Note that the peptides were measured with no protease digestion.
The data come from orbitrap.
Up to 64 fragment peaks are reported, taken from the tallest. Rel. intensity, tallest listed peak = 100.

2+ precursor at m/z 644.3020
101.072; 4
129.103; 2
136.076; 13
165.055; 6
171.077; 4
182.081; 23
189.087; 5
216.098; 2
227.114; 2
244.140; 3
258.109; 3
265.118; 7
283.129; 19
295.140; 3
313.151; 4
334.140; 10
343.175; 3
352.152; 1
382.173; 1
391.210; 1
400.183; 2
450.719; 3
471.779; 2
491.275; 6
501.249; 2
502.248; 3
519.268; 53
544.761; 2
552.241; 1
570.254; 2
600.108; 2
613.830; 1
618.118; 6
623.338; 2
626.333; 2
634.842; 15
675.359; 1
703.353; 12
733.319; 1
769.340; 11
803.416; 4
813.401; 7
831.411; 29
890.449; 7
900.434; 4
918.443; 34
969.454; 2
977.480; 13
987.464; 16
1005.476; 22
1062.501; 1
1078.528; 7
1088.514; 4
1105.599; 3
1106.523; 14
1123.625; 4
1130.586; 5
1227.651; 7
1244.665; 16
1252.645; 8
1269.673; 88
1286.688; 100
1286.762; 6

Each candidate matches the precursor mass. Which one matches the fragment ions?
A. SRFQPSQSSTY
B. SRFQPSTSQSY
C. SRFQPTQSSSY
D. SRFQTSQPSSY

A, which is SRFQPSQSSTY.

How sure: 99%
Ion assignments:
519.268 b4
918.443 b8
831.411 b7
182.081 y1
1005.476 b9
283.129 y2
987.464 b9-H2O
1106.523 b10
977.480 a9
136.076 imm Y
703.353 b6
769.340 y7
265.118 y2-H2O
890.449 a8
1078.528 a10
813.401 b7-H2O
491.275 a4
189.087 int. ST
803.416 a7
171.077 int. ST-H2O
900.434 b8-H2O
1088.514 b10-H2O
313.151 int. QPS
101.072 imm Q
450.719 b8-H2O(2+)
295.140 int. QPS-H2O
244.140 b2
343.175 b6-H2O(2+)
544.761 b10-H2O(2+)
227.114 b2-NH3
400.183 int. PSQS
216.098 int. SQ
352.152 y3-H2O
391.210 b3
675.359 a6